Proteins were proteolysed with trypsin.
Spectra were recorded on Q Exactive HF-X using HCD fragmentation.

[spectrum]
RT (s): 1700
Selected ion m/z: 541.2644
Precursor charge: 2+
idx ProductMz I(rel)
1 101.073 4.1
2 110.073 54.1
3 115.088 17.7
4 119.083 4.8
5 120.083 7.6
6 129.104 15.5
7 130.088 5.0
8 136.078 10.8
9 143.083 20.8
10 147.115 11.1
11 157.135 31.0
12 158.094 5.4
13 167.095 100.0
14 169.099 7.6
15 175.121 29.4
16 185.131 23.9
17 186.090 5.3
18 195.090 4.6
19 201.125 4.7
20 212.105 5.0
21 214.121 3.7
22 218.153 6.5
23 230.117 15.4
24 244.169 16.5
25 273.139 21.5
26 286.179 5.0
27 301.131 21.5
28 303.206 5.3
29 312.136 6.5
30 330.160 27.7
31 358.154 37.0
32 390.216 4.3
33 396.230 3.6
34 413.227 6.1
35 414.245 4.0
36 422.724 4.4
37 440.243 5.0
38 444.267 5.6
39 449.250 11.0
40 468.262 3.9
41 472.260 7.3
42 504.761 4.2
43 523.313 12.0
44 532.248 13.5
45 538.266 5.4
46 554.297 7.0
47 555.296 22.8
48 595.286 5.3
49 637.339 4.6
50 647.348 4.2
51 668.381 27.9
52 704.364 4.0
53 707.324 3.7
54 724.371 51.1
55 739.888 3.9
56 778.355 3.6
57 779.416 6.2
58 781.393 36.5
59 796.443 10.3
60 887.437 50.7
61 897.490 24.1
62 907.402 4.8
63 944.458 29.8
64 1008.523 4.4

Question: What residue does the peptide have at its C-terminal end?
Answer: Arginine, symbol R.

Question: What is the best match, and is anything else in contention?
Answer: H[+57.0215]YSVYAER (prob. 0.85)

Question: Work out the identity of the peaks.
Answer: [(167.095, "a1"), (110.073, "imm. H"), (724.371, "y6"), (887.437, "y7"), (358.154, "b2"), (175.121, "y1"), (330.160, "a2"), (136.078, "imm. Y"), (538.266, "y4"), (158.094, "y1-NH3"), (907.402, "b7"), (637.339, "y5"), (707.324, "b5"), (778.355, "b6")]

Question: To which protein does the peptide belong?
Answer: Glyceraldehyde-3-phosphate dehydrogenase (gap, A0AB35FY40, Leuconostoc gelidum), residues 75 to 82 (other genes whose proteins hold it: 1).

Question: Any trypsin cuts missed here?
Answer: No.

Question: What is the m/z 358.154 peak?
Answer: The peak at m/z 358.154 belongs to b2, i.e. the first 2 residues (HY), charge 1+.

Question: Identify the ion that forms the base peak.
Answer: The ion at m/z 167.095 is a1, corresponding to the first residue (H), charge 1+, minus CO.